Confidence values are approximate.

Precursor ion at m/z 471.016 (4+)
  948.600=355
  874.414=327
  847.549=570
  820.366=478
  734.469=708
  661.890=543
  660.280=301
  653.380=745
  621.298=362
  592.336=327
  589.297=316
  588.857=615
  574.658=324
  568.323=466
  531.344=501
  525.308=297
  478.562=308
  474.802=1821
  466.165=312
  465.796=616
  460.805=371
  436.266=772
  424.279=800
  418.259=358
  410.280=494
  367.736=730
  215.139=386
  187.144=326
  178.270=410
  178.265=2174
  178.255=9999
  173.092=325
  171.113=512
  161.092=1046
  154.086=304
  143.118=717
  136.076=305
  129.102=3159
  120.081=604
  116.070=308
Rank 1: KAVHKAVLTIDEKGTEAA (prob. 0.90)
Modified residues: none
Chemical formula: C82H141N23O27
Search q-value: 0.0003
Organism: Homo sapiens
Precursor neutral mass: 1880.035 Da
Residues the ladder does not order: K1-H4, K5-V7, K13-E16
Labelled peaks:
  948.600=355 = b9
  874.414=327 = ?
  847.549=570 = b8
  820.366=478 = y8
  734.469=708 = b7
  661.890=543 = ?
  660.280=301 = ?
  653.380=745 = b12++
  621.298=362 = ?
  592.336=327 = ?
  589.297=316 = ?
  588.857=615 = b11++
  574.658=324 = ?
  568.323=466 = ?
  531.344=501 = b10++
  525.308=297 = ?
  478.562=308 = ?
  474.802=1821 = b9++
  466.165=312 = ?
  465.796=616 = b9-H2O++
  460.805=371 = ?
  436.266=772 = b4
  424.279=800 = b8++
  418.259=358 = b4-H2O
  410.280=494 = ?
  367.736=730 = b7++
  215.139=386 = ?
  187.144=326 = ?
  178.270=410 = ?
  178.265=2174 = ?
  178.255=9999 = ?
  173.092=325 = ?
  171.113=512 = ?
  161.092=1046 = y2
  154.086=304 = ?
  143.118=717 = ?
  136.076=305 = ?
  129.102=3159 = ?
  120.081=604 = ?
  116.070=308 = ?

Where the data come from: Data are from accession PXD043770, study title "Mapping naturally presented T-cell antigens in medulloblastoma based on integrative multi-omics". The specimen is from Homo sapiens. Sample conditions: material: brain tumor tissue; clinical group: medulloblastoma; extract: HLA class II immunoprecipitation (Tü39 and L243). No protease digestion was performed before the peptides were measured. Instrument and fragmentation method: Orbitrap Fusion Lumos, HCD.